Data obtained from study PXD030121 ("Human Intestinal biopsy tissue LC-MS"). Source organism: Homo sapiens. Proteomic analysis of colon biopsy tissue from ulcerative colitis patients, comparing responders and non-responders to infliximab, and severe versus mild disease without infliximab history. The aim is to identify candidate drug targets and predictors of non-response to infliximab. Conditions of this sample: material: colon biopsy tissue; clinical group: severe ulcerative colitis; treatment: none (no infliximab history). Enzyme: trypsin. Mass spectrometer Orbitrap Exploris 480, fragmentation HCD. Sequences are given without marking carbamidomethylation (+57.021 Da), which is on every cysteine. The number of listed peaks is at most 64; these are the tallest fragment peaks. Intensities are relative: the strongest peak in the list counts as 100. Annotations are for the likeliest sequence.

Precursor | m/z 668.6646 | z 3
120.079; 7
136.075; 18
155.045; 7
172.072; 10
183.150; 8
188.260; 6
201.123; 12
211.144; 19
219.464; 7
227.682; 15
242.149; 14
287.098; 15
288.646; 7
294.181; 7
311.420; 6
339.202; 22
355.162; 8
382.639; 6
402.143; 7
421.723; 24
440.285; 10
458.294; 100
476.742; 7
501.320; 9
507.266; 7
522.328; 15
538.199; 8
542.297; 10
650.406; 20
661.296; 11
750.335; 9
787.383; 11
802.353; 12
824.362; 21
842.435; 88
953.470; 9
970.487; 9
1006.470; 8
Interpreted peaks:
immonium Y: 136.08
b2: 242.15
int(PLQ): 339.20
int(QPE): 355.16
y7^2: 421.72
y8-H2O^2: 476.74
y4: 501.32
y9^2: 542.30
b6: 661.30
b7: 824.36
y7: 842.44
y8-NH3: 953.47
y8: 970.49
Candidates:
1. LQCTSAYPLQPEDVNLR [90%]
Mods: only the fixed ones
Formula: C86H138N24O29S
Calculated monoisotopic mass: 2002.9782 Da
Mass error: -3.1 ppm
Intensity explained: 42%
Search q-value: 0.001
From protein: N-acetylneuraminate-9-phosphate synthase (NANS, Q9NR45)
Neutral mass: 2002.972 Da
Order not fixed by the main ion series: L1-Q2, C3-A6, P11-D13, V14-R17